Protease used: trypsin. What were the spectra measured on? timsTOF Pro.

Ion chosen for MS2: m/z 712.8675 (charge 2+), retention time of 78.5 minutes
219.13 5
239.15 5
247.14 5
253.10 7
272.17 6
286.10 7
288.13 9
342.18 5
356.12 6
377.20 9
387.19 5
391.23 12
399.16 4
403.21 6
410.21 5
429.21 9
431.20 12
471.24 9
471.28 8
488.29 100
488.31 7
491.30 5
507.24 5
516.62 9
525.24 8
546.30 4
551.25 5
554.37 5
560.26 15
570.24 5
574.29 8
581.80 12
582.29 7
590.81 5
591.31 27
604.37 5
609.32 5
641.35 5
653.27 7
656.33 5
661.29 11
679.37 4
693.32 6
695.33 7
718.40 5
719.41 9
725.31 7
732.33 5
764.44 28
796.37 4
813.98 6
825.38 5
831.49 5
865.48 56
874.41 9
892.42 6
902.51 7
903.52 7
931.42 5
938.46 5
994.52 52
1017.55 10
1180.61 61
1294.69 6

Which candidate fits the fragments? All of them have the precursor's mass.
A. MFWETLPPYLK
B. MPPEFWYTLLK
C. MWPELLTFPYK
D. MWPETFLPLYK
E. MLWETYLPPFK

Pick E, MLWETYLPPFK.

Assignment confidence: 0.99
Marked peaks: 391.23 -> y3 | 403.21 -> a3 | 429.21 -> int(LWE) | 488.29 -> y4 | 507.24 -> int(ETYL) | 560.26 -> b4 | 581.80 -> y9-H2O 2+ | 582.29 -> y9-NH3 2+ | 590.81 -> y9 2+ | 661.29 -> b5 | 764.44 -> y6 | 865.48 -> y7 | 994.52 -> y8 | 1180.61 -> y9